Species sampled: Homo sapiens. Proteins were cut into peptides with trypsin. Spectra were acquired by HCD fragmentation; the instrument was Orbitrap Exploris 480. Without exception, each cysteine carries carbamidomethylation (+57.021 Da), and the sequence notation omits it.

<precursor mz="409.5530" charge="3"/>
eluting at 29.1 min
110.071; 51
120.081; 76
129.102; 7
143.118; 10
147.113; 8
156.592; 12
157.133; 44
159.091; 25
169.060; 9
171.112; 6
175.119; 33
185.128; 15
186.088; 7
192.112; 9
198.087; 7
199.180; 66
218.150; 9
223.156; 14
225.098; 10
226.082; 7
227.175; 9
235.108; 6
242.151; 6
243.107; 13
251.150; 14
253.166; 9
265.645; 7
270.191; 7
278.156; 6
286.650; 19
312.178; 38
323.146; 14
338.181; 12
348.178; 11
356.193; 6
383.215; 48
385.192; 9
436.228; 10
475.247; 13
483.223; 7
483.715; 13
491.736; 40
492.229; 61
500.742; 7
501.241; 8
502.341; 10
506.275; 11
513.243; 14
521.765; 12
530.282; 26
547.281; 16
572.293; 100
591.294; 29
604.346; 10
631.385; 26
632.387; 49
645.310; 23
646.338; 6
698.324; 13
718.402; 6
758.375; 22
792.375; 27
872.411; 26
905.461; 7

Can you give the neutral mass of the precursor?
In daltons, 1225.637, from (m/z − 1.00728) × 3.

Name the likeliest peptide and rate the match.
LIQNWPHYR (prob. 0.99)

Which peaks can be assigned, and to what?
175.12 -> y(1) | 338.18 -> y(2) | 475.25 -> y(3) | 572.29 -> y(4) | 286.65 -> y(4)^2 | 758.38 -> y(5) | 872.41 -> y(6) | 500.74 -> y(7)^2 | 227.18 -> b(2) | 492.23 -> y(7)-NH3^2 | 436.23 -> b(7)-H2O^2 | 199.18 -> a(2) | 356.19 -> IQN internal | 110.07 -> immonium H | 159.09 -> immonium W | 501.24 -> y(7)^2 iso1

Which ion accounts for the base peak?
m/z 572.293 is assigned as y(4), that is, the last 4 residues (PHYR), charge 1+.

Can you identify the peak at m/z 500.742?
At m/z 500.742: y(7)^2, corresponding to the last 7 residues (QNWPHYR), charge 2+.

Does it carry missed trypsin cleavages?
No, none.

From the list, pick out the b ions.
b2.